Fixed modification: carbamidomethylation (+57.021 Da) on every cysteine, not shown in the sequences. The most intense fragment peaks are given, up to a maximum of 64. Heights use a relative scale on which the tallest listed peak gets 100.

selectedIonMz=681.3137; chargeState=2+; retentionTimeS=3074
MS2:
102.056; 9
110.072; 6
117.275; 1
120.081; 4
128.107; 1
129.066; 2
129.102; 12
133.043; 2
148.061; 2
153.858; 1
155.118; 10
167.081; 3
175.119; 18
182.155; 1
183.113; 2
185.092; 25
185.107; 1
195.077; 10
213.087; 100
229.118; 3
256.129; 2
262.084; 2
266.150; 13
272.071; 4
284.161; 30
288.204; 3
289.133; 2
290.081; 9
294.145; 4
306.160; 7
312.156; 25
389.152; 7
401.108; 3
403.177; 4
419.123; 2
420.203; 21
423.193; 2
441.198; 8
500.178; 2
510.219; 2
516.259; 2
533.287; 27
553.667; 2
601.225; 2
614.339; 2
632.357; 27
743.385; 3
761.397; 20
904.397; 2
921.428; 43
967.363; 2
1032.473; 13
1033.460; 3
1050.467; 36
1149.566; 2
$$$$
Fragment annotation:
- imm. E, 102.056
- imm. C(cam), 133.043
- y_1, 175.119
- a_2, 185.092
- b_2-H2O, 195.077
- b_2, 213.087
- internal VE, 229.118
- internal EC-CO, 262.084
- internal EC-H2O, 272.071
- a_3, 284.161
- y_2-NH3, 289.133
- internal EC, 290.081
- b_3-H2O, 294.145
- y_2, 306.160
- b_3, 312.156
- internal VEC, 389.152
- y_3-NH3, 403.177
- internal ECE, 419.123
- y_3, 420.203
- b_4, 441.198
- y_4-NH3, 516.259
- y_4, 533.287
- b_5, 601.225
- y_5, 632.357
- y_6-H2O, 743.385
- y_6, 761.397
- y_7-NH3, 904.397
- y_7, 921.428
- y_8, 1050.467
Match: (+26.02)-EGVECEVINMR
Estimated confidence: 0.90
Modified residues: an acetaldehyde adduct on the N-terminus
Error: +1.0 ppm
Intensity explained: 82%
Backbone bonds with an ion: 9 of 10
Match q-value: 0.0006
From protein: Pyruvate dehydrogenase E1 component subunit beta, mitochondrial (PDHB, P11177)
Protein's organism: Homo sapiens
Residues the ladder does not order: E1-G2

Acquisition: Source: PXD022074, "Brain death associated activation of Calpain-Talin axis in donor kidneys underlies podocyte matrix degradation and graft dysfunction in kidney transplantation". organism=Homo sapiens. Proteolysis was carried out with trypsin. Spectra were acquired on Q Exactive HF.